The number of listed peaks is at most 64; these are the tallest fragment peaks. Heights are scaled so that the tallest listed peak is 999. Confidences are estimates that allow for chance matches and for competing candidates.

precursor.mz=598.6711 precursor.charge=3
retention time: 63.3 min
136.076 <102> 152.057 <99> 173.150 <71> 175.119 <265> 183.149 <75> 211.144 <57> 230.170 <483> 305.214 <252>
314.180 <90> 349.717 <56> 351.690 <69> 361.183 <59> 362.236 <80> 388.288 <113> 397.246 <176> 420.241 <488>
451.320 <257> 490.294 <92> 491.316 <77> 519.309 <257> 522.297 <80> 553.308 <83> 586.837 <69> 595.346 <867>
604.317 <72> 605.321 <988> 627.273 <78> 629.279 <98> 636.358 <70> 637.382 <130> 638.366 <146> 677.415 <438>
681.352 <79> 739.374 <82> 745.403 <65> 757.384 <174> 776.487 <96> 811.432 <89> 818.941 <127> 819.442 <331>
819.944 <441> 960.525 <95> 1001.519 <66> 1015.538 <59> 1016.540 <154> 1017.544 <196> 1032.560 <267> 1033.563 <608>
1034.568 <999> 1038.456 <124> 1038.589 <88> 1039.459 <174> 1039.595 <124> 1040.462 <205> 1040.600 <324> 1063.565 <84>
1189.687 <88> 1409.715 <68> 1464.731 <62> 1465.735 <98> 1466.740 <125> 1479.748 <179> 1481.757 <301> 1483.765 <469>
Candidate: [+304.2071]-GQDPLADRGEK[+304.2071]
Estimated confidence: secure
Also possible: none
Elemental formula: C64[13C]14H130N18[15N]4O25
Matched intensity: 25%
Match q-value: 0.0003
Protein: Major vault protein (MVP, Q14764)
Position in protein: 430-440
Neutral mass: 1792.991 Da
Order not fixed by the main ion series: P4-D7, G9-E10
Annotated peaks:
305.214 → cleaved tag
362.236 → b1
397.246 → y4^2
451.320 → y1
490.294 → b2
553.308 → internal PLADR
586.837 → y8-NH3^2
595.346 → y8^2
605.321 → b3
637.382 → y3
1001.519 → b7
1189.687 → y8

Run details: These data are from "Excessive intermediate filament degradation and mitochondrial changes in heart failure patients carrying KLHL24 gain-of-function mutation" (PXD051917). The specimen is from Homo sapiens. Protein cleavage by trypsin. Instrument and fragmentation method: Orbitrap Exploris 480, HCD.